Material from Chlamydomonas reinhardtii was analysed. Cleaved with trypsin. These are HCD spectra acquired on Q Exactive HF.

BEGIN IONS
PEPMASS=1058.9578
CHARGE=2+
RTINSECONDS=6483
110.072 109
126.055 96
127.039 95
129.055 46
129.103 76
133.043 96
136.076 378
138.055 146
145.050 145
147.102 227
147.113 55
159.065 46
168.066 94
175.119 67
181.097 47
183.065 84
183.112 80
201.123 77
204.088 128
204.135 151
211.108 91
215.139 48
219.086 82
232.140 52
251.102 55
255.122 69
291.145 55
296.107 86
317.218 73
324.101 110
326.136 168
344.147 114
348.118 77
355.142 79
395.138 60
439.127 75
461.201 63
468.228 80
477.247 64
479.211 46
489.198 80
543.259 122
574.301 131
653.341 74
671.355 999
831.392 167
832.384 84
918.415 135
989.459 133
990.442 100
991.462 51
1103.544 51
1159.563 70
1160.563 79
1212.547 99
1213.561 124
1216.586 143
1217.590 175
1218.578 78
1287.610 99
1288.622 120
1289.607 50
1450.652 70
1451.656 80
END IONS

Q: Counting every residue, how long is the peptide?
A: Residues: 19.

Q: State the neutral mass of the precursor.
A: Subtract 1.00728 from the m/z and multiply the result by 2: 2115.901 Da.

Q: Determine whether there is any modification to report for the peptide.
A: Yes, as follows: carbamidomethylation on C5, carbamidomethylation on C13 and carbamidomethylation on C16.

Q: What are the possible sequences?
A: EVDYC(+57.02)YAGGLASC(+57.02)PPC(+57.02)LGK
P(correct): 0.99

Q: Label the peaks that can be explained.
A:
671.36 y(6)
136.08 imm. Y
1217.59 y(12) isotope
326.14 b(3)-H2O
831.39 y(7)
204.14 y(2)
1216.59 y(12)
918.42 y(8)
989.46 y(9)
574.30 y(5)
543.26 y(10)-NH3++
1288.62 y(13) isotope
344.15 b(3)
324.10 int(YC(+57.02))
1287.61 y(13)
133.04 imm. C(cam)
211.11 b(2)-H2O
296.11 int(YC(+57.02)-CO)
468.23 int(PPC(+57.02)L)
489.20 b(4)-H2O
1160.56 y(11) isotope
355.14 int(C(+57.02)PP)
201.12 a(2)
129.10 y(1)-H2O
439.13 int(DYC(+57.02))
317.22 y(3)
1159.56 y(11)
477.25 y(4)
395.14 int(C(+57.02)YA)
147.11 y(1)

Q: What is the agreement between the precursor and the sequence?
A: Calculation gives m/z 1058.9605, hence an error of -2.5 ppm.

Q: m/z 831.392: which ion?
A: The signal at m/z 831.392 corresponds to y(7), namely the last 7 residues (CPPCLGK), charge 1+.

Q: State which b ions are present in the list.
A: b3.

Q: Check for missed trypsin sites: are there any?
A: None were missed.